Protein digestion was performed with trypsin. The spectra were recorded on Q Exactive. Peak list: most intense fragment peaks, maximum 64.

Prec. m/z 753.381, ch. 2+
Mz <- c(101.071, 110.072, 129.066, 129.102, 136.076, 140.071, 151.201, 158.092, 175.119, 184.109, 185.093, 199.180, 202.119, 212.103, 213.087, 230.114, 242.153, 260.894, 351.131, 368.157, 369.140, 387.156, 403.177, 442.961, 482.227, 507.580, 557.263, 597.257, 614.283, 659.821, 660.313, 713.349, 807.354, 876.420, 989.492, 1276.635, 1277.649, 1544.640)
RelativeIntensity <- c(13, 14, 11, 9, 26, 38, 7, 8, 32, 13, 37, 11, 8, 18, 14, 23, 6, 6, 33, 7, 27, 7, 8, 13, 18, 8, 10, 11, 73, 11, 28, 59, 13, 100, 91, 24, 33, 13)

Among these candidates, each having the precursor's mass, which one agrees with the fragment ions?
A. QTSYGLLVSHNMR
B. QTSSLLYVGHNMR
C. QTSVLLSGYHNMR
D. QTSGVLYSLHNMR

QTSSLLYVGHNMR, option B. How many b and y ions does each candidate match? 4 for A, 8 for B, 4 for C and 4 for D.

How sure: confident, 99%
Peaks accounted for:
mz,ion
101.071,a1
110.072,immonium H
136.076,immonium Y
158.092,y1-NH3
175.119,y1
202.119,a2
212.103,b2-H2O
213.087,b2-NH3
230.114,b2
387.156,b4-NH3
403.177,y3-NH3
557.263,y4
597.257,y5-NH3
614.283,y5
713.349,y6
876.420,y7
989.492,y8
1276.635,y11
1277.649,y11 isotope